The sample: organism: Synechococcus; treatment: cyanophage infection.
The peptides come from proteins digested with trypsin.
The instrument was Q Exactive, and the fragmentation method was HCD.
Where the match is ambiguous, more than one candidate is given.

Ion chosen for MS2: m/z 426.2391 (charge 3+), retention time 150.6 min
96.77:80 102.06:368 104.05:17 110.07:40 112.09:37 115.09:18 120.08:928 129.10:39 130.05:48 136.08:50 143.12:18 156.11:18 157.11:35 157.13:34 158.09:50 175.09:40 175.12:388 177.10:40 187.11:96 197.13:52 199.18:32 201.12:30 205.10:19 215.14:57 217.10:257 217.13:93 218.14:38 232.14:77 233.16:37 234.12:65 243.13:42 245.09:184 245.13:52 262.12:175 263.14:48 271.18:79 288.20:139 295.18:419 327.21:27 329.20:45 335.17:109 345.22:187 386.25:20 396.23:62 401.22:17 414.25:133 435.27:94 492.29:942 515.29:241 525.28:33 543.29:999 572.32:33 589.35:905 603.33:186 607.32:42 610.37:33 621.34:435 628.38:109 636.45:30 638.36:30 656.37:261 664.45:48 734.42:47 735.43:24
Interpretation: RIGTDLEGFIR, 99%
Monoisotopic mass: 1275.6935 Da; Error: +1.5 ppm; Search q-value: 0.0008; Measured neutral mass: 1275.695 Da; Order not shown by the fragments: R1-G3, T4-D5
Interpreted peaks:
- y1, 175.12
- y2, 288.20
- y3, 435.27
- y3 2+, 218.14
- y4, 492.29
- y5, 621.34
- y6, 734.42
- b3, 327.21
- b5, 543.29
- b6, 656.37
- y1-H2O, 157.11
- y1-NH3, 158.09
- y2-NH3, 271.18
- y5-H2O, 603.33
- b5-H2O, 525.28
- b5-H2O 2+, 263.14
- b6-H2O, 638.36
- a5, 515.29
- a6, 628.38
- int GF-CO, 177.10
- int GF, 205.10
- int LE-CO, 215.14
- int LE, 243.13
- imm E, 102.06
- imm R-NH3, 112.09
- imm F, 120.08